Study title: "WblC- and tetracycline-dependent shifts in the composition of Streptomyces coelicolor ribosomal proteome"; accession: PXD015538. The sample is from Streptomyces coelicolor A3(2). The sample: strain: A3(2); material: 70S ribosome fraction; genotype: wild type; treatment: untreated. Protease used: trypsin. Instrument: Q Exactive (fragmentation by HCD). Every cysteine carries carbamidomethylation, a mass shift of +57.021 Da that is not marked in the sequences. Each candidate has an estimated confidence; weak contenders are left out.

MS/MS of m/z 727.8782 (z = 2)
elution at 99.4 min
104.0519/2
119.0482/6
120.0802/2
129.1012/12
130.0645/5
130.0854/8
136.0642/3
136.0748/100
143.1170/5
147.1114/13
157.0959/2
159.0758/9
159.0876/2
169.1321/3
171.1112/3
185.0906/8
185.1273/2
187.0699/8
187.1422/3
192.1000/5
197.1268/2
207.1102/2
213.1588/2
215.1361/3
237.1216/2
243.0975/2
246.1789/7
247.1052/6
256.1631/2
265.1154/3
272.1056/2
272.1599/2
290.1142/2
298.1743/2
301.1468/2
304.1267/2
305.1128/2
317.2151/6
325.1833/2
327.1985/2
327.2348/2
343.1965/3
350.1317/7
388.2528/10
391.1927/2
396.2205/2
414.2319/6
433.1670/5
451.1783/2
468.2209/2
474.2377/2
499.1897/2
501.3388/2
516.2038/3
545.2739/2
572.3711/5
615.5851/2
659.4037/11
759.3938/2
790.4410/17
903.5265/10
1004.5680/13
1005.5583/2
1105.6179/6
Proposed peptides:
1. DAYTTLMSALAAVK: secure, 99%
Modified residues: none; Calculated monoisotopic mass: 1453.7487 Da; Error: -4.7 ppm; Explained intensity: 79%; Backbone bonds with an ion: 12 of 13; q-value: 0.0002; From protein: Glycosyl transferase (SCO2589, Q9RDJ7)
Identified fragments: 136.0748 = imm. Y, 790.4410 = y8, 1004.5680 = y10, 147.1114 = y1, 129.1012 = y1-H2O, 659.4037 = y7, 388.2528 = y4, 903.5265 = y9, 159.0758 = a2, 130.0854 = y1-NH3, 187.0699 = b2, 350.1317 = b3, 246.1789 = y2, 1105.6179 = y11, 247.1052 = int. YT-H2O, 317.2151 = y3, 143.1170 = int. AV-CO, 433.1670 = b4-H2O, 572.3711 = y6, 343.1965 = int. SALA, 187.1422 = int. TL-CO, 265.1154 = int. YT, 215.1361 = int. TL, 171.1112 = int. AV, 185.1273 = int. AL, 327.1985 = int. ALAA, 501.3388 = y5, 272.1599 = int. SAL, 272.1056 = int. MSA-H2O, 256.1631 = int. ALA, 451.1783 = b4, 290.1142 = int. MSA, 237.1216 = int. YT-CO, 104.0519 = imm. M, 197.1268 = int. TL-H2O